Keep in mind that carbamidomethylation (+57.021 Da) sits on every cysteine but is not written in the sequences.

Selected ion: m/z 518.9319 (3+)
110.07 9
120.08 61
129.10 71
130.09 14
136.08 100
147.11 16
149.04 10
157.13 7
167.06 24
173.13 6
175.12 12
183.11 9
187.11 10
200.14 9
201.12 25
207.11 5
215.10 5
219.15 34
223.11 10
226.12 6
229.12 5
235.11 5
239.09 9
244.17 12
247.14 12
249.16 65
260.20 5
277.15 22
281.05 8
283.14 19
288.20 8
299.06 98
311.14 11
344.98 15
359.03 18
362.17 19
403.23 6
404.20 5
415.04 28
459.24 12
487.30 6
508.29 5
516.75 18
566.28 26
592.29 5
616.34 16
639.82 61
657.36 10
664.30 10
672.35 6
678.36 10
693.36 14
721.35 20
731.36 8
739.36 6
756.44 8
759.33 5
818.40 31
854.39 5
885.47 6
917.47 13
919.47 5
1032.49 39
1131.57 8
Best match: IYFVDVSDERSPK [99%]
Theoretical neutral mass: 1553.7726 Da | Matched intensity: 62% | Bonds covered: 11 of 12 | Stretches of unproven order: R10-S11
Assignments: 136.08 imm(Y); 129.10 y1-H2O; 249.16 a2; 120.08 imm(F); 639.82 y11^2; 1032.49 y9; 219.15 FV-CO internal; 818.40 y7; 566.28 y10^2; 277.15 b2; 721.35 y12^2; 283.14 YF-CO internal; 362.17 FVD internal; 516.75 y9^2; 147.11 y1; 616.34 y5; 130.09 y1-NH3; 917.47 y8; 247.14 FV internal; 459.24 y8^2; 244.17 y2; 311.14 YF internal; 187.11 VS internal; 1131.57 y10; 731.36 y6; 487.30 y4; 215.10 VD internal

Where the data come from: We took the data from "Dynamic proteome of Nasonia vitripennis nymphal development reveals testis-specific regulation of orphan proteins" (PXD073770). The biological source of the sample is Nasonia vitripennis. Digested with trypsin. Mass spectrometer used: Q Exactive HF.